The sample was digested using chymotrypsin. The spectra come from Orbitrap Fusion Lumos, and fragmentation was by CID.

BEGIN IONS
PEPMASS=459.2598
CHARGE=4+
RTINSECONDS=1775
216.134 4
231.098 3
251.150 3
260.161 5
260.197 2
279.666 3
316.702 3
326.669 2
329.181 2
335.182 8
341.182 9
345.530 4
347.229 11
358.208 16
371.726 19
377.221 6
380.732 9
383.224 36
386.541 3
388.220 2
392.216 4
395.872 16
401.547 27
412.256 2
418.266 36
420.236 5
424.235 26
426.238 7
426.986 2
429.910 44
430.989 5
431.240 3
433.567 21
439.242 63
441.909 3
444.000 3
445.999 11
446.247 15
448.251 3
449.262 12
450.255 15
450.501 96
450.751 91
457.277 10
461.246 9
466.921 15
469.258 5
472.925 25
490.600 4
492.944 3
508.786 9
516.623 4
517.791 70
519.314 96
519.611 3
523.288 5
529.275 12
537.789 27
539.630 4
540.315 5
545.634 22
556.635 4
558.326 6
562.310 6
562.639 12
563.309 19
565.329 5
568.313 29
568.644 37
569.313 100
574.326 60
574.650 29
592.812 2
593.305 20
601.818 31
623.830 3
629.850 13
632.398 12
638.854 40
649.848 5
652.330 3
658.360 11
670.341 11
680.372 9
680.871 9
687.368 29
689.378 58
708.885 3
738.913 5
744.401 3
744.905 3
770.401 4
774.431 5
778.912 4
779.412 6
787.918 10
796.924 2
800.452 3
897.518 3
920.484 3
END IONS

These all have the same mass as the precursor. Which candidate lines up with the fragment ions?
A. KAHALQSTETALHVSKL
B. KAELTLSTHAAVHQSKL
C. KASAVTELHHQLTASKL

C, that is, KASAVTELHHQLTASKL.

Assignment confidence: high
Explained peaks:
- 569.313: y16 3+
- 519.314: y5
- 517.791: y9 2+
- 439.242: b12 3+
- 689.378: y12 2+
- 638.854: y11 2+
- 568.644: b16 3+ 13C
- 418.266: y4
- 383.224: y10 3+
- 601.818: b11 2+
- 687.368: b7
- 568.313: b16 3+
- 401.547: b11 3+
- 537.789: b10 2+
- 472.925: b13 3+
- 545.634: y15 3+
- 593.305: b11-NH3 2+
- 371.726: y7-H2O 2+
- 358.208: b4
- 629.850: y11-H2O 2+
- 449.262: y8 2+
- 632.398: y6
- 529.275: b10-NH3 2+
- 658.360: b12 2+
- 670.341: b7-NH3
- 347.229: y3
- 457.277: b5
- 787.918: b15 2+
- 380.732: y7 2+
- 341.182: b4-NH3
- 508.786: y9-H2O 2+
- 680.871: y12-NH3 2+
- 680.372: y12-H2O 2+
- 335.182: b7-H2O 2+
- 426.238: y11 3+
- 558.326: b6
- 779.412: b15-NH3 2+
- 260.161: y5 2+
- 540.315: b6-H2O
- 469.258: b9 2+
- 738.913: y13 2+
- 565.329: y10-H2O 2+
- 649.848: b12-NH3 2+
- 774.431: y14 2+
- 778.912: b15-H2O 2+
- 216.134: int SK
- 345.530: y9 3+
- 392.216: b8-NH3 2+
- 516.623: y14 3+
- 492.944: y13 3+
- 744.905: b14 2+ 13C
- 800.452: b8
- 279.666: b6 2+
- 231.098: int TE
- 897.518: y8
- 708.885: b13 2+
- 744.401: b14 2+
- 316.702: y6 2+
- 251.150: int LH
- 920.484: b9-NH3
- 260.197: y2
- 592.812: b11-H2O 2+
- 329.181: int ASAV
- 388.220: int TASK